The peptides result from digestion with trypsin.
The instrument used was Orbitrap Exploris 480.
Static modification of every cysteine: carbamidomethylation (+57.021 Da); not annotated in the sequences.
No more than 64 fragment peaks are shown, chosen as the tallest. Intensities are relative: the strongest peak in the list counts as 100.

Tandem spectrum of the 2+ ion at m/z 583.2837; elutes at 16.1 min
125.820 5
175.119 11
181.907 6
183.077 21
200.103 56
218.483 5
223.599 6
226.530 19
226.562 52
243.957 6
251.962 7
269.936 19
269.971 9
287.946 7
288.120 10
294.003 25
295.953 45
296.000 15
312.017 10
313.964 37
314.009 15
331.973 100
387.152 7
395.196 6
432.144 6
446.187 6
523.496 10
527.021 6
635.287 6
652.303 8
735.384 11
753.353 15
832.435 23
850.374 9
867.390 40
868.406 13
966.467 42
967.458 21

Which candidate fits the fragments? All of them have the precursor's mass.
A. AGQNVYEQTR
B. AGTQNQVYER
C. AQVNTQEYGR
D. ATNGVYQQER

Option C: AQVNTQEYGR.

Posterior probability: 0.99
Annotation: b2 at 200.103, y8 at 966.467, y7 at 867.390, b2-NH3 at 183.077, y6 at 753.353, y1 at 175.119, y7-NH3 at 850.374, y5 at 652.303